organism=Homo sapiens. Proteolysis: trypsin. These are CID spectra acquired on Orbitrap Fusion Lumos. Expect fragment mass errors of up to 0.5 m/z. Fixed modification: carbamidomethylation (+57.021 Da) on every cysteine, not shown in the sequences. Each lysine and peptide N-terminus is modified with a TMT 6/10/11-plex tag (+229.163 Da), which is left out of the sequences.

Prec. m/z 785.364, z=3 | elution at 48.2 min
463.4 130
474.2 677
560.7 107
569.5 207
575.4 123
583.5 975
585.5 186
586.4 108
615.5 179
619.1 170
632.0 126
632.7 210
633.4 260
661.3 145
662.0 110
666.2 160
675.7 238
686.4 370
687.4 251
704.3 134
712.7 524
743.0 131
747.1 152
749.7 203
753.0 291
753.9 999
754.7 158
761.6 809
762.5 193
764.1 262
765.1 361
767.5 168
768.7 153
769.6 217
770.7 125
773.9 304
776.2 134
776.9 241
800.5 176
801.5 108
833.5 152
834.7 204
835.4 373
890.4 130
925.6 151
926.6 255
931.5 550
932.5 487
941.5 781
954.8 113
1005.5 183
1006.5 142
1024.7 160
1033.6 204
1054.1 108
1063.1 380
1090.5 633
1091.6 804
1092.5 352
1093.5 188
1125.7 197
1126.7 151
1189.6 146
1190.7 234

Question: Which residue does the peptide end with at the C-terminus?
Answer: Arginine (R)

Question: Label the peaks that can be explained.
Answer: 474.2 -> b2, 575.4 -> y7, 583.5 -> b8²⁺, 661.3 -> b10²⁺, 686.4 -> b4, 712.7 -> y15²⁺, 747.1 -> b12²⁺, 800.5 -> b5, 801.5 -> b5 isotope, 835.4 -> y17²⁺, 890.4 -> b14²⁺, 931.5 -> b6, 954.8 -> b16²⁺, 1024.7 -> b18-H2O²⁺, 1033.6 -> y11, 1090.5 -> y12 or b20²⁺, 1189.6 -> y13

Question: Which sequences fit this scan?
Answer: EDPDNMPHVGGNTWAGGTGGR - 99%

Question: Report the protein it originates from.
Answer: von Willebrand factor A domain-containing protein 8 (VWA8, A3KMH1), residues 1556 to 1576.